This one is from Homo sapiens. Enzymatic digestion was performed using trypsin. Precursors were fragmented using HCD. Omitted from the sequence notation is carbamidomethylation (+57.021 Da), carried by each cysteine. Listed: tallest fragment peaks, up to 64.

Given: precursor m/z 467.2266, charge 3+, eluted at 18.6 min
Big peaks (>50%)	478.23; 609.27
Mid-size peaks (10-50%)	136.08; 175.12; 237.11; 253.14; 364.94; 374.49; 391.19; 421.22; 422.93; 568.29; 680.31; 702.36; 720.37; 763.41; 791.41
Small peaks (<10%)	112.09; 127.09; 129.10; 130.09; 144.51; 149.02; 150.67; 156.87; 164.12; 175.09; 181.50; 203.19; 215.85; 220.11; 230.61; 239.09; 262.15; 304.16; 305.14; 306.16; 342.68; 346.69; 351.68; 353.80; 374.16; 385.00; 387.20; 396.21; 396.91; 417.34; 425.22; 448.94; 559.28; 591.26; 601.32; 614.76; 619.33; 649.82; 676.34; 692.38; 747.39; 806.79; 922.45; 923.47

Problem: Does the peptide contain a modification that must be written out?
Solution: No modification to report.

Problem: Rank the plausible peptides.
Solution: TYRPTTAMSSER
How sure: 0.99
Could also be: none close

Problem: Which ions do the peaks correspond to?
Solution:
mz,ion
175.12,y1 +R
304.16,y2 +E
391.19,y3 +S
478.23,y4 +S
609.27,y5 +M
305.14,y5 2+
680.31,y6 +A
568.29,y10 2+
649.82,y11 2+ +Y
421.22,b3 +TYR
720.37,b6 +PTT
791.41,b7 +A
396.21,b7 2+
922.45,b8 +M
230.61,y4-H2O 2+
591.26,y5-H2O
559.28,y10-H2O 2+
601.32,b5-H2O
702.36,b6-H2O
351.68,b6-H2O 2+
387.20,b7-H2O 2+
692.38,a6
763.41,a7
112.09,immonium R-NH3
136.08,immonium Y

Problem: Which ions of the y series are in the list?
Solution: y1, y2, y3, y4, y5, y6, y10 and y11.

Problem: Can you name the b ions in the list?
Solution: b3, b6, b7 and b8.

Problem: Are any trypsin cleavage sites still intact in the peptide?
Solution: Missed cleavages: none.

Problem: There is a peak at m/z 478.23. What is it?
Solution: Peak m/z 478.23 -> y4: the last 4 residues (SSER), charge 1+.